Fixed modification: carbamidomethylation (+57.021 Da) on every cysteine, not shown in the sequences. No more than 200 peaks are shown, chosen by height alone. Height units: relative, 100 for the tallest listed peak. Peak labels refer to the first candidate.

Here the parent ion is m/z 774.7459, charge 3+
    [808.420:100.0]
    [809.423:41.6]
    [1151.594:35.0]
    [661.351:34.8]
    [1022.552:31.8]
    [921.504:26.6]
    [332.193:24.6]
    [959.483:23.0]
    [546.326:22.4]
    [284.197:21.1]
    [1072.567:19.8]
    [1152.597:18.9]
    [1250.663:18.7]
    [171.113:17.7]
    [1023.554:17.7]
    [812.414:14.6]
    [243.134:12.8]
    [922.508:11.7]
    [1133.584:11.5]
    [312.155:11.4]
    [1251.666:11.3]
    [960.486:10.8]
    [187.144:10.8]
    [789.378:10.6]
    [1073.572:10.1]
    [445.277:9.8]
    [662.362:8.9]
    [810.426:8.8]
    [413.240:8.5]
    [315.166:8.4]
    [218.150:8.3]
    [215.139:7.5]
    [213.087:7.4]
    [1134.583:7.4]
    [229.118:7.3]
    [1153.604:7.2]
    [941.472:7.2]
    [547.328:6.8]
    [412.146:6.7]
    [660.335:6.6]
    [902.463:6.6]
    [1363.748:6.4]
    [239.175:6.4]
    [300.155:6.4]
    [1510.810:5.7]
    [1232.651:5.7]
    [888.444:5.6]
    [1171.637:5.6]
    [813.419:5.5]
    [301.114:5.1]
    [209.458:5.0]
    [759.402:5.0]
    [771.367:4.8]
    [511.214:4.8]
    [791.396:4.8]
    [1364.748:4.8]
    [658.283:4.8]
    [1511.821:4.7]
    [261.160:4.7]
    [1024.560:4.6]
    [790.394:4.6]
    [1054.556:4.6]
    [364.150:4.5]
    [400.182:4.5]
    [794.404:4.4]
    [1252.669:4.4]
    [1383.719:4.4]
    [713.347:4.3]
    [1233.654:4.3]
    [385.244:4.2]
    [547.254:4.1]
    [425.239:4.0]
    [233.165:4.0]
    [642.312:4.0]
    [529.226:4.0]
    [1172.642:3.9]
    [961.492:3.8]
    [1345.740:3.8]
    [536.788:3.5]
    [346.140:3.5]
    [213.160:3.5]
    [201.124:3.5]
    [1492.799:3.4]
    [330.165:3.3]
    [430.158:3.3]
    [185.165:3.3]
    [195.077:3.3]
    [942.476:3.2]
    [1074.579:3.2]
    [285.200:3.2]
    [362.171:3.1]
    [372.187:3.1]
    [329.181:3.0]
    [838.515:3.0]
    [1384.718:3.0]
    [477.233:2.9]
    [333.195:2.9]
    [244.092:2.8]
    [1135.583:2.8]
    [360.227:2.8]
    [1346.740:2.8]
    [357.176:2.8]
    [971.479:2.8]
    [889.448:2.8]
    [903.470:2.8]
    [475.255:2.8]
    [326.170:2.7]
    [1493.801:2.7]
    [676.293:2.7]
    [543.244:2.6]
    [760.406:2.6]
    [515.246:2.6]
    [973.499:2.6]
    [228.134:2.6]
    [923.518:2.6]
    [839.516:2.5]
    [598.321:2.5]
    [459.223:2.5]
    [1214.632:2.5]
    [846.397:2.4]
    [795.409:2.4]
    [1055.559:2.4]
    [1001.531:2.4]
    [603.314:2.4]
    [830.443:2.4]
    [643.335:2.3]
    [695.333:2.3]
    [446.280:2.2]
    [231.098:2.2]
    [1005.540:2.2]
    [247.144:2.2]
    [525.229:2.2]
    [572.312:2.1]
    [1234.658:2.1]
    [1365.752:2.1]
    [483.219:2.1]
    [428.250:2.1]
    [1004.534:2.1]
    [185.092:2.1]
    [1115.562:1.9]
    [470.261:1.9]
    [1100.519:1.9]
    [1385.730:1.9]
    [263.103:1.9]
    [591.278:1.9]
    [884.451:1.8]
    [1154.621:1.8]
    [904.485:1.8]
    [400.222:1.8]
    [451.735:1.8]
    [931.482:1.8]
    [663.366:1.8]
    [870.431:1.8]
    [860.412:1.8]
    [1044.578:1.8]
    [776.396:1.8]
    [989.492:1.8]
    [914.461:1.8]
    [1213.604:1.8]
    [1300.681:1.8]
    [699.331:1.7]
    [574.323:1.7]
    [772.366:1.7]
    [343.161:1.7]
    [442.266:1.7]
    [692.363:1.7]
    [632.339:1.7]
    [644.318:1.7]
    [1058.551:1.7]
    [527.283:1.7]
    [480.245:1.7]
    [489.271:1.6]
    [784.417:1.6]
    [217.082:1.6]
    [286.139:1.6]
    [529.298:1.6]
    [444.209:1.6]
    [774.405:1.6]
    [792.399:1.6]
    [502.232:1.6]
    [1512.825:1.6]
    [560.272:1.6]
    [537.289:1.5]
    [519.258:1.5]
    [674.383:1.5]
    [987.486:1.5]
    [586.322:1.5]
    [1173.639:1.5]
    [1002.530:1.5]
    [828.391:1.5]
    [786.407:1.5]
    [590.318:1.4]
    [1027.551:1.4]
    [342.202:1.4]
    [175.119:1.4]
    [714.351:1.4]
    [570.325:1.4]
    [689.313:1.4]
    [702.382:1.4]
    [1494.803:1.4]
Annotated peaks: 218.150 [y2] | 332.193 [y3] | 445.277 [y4] | 546.326 [y5] | 661.351 [y6] | 808.420 [y7] | 921.504 [y8] | 1022.552 [y9] | 1151.594 [y10] | 1250.663 [y11] | 1363.748 [y12] | 1510.810 [y13] | 171.113 [b2] | 284.197 [b3] | 413.240 [b4] | 470.261 [b5] | 527.283 [b6] | 598.321 [b7] | 713.347 [b8] | 812.414 [b9] | 959.483 [b10] | 1072.567 [b11] | 1171.637 [b12] | 1300.681 [b13] | 201.124 [y2-NH3] | 315.166 [y3-NH3] | 428.250 [y4-NH3] | 529.298 [y5-NH3] | 643.335 [y6-H2O] | 791.396 [y7-NH3] | 904.485 [y8-NH3] | 1004.534 [y9-H2O] | 1133.584 [y10-H2O] | 1232.651 [y11-H2O] | 1345.740 [y12-H2O] | 1492.799 [y13-H2O] | 695.333 [b8-H2O] | 794.404 [b9-H2O] | 941.472 [b10-H2O] | 1054.556 [b11-H2O] | 1383.719 [b14-H2O] | 385.244 [a4] | 442.266 [a5] | 570.325 [a7] | 784.417 [a9] | 1044.578 [a11] | 185.165 [int LV-CO] | 187.144 [int TI-CO] | 213.087 [int ET-H2O] | 213.160 [int LV] | 215.139 [int TI] | 217.082 [int DT] | 228.134 [int LN] | 229.118 [int VE] | 231.098 [int ET] | 233.165 [int FL-CO] | 243.134 [int LE] | 244.092 [int EGG] | 247.144 [int VF] | 261.160 [int FL] | 263.103 [int FD] | 286.139 [int ADV] | 300.155 [int LEG] | 301.114 [int GGAD] | 312.155 [int VET-H2O] | 329.181 [int TLN] | 330.165 [int VET] | 342.202 [int LVE] | 343.161 [int GADV] | 346.140 [int FDT-H2O] | 357.176 [int LEGG] | 360.227 [int VFL] | 362.171 [int DVF] | 364.150 [int FDT] | 400.222 [int TLNA] | 444.209 [int DTLN] | 475.255 [int DVFL] | 477.233 [int TIFD] | 489.271 [int FLVE] | 285.200 [b3 isotope] | 333.195 [y3 isotope] | 446.280 [y4 isotope] | 547.328 [y5 isotope] | 714.351 [b8 isotope] | 792.399 [y7-NH3 isotope] | 795.409 [b9-H2O isotope] | 809.423 [y7 isotope] | 810.426 [y7 2nd isotope] | 813.419 [b9 isotope] | 922.508 [y8 isotope] | 923.518 [y8 2nd isotope] | 942.476 [b10-H2O isotope] | 960.486 [b10 isotope] | 961.492 [b10 2nd isotope] | 1005.540 [y9-H2O isotope] | 1023.554 [y9 isotope] | 1024.560 [y9 2nd isotope] | 1055.559 [b11-H2O isotope] | 1073.572 [b11 isotope] | 1074.579 [b11 2nd isotope] | 1134.583 [y10-H2O isotope] | 1135.583 [y10-H2O 2nd isotope] | 1152.597 [y10 isotope] | 1153.604 [y10 2nd isotope] | 1172.642 [b12 isotope] | 1173.639 [b12 2nd isotope] | 1233.654 [y11-H2O isotope] | 1234.658 [y11-H2O 2nd isotope] | 1251.666 [y11 isotope] | 1252.669 [y11 2nd isotope] | 1346.740 [y12-H2O isotope] | 1364.748 [y12 isotope] | 1365.752 [y12 2nd isotope] | 1384.718 [b14-H2O isotope] | 1385.730 [b14-H2O 2nd isotope] | 1493.801 [y13-H2O isotope] | 1494.803 [y13-H2O 2nd isotope] | 1511.821 [y13 isotope] | 1512.825 [y13 2nd isotope]
Shortlist:
  GLLEGGADVFLVETIFDTLNAK (confident, 99%)
Modified residues: none; Calculated monoisotopic mass: 2321.2155 Da; Order not fixed by the main ion series: G1-L2, A21-K22

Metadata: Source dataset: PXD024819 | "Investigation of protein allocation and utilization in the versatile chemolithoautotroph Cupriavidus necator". Sample origin: Cupriavidus necator H16. The peptides come from proteins digested with trypsin. The spectra come from Q Exactive HF, and fragmentation was by HCD.